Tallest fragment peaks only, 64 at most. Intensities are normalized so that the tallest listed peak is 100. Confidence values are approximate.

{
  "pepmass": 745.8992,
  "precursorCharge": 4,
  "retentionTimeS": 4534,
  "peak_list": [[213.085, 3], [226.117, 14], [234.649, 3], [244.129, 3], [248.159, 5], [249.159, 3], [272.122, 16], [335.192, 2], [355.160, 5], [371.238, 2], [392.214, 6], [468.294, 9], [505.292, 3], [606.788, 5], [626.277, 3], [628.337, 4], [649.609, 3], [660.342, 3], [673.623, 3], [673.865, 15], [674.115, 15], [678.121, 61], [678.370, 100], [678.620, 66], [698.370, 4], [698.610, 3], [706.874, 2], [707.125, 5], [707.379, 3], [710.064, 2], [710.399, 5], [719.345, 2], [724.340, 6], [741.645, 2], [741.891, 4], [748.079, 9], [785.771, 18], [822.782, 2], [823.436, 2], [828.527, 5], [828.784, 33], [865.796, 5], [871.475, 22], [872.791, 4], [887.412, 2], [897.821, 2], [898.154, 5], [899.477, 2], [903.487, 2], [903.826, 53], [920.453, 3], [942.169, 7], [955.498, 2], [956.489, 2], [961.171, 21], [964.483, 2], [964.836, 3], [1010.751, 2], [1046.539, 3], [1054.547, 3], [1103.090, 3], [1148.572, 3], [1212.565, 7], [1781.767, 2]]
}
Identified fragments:
m/z 244.129: a3
m/z 248.159: y2
m/z 272.122: b3
m/z 335.192: y3
m/z 355.160: internal-PQE
m/z 371.238: internal-ITR
m/z 392.214: y4
m/z 505.292: y5
m/z 626.277: b6
m/z 678.121: y25⁴⁺
m/z 678.370: y25⁴⁺ isotope
m/z 678.620: y25⁴⁺ 2nd isotope
m/z 706.874: y26⁴⁺
m/z 707.125: y26⁴⁺ isotope
m/z 707.379: y26⁴⁺ 2nd isotope
m/z 710.064: y20³⁺
m/z 710.399: y20³⁺ isotope
m/z 741.645: precursor-NH3⁴⁺
m/z 741.891: precursor-NH3⁴⁺ isotope
m/z 748.079: y21³⁺
m/z 785.771: y22³⁺
m/z 828.784: y23³⁺
m/z 871.475: y24³⁺
m/z 903.826: y25³⁺
m/z 942.169: y26³⁺
m/z 961.171: y27³⁺
Candidate peptides:
- VGDPQELNGITRALCATRQEPLLIGSTK - 0.90
Modifications: none
Elemental formula: C127H218N38O42S
Monoisotopic mass: 2979.5812 Da
Precursor mass error: -4.5 ppm
Bond coverage: 12 of 27
Source protein: Fatty acid synthase (FASN, P49327)
Location: 299-326
Taxon: Homo sapiens
Observed mass: 2979.568 Da

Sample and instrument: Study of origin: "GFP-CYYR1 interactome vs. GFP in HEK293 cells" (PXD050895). Sample: Homo sapiens. The sample: strain: HEK293; material: cell lysate; extract: GFP-Trap affinity pull-down. Proteins were digested with trypsin. Precursors were fragmented using HCD; instrument: Q Exactive HF-X.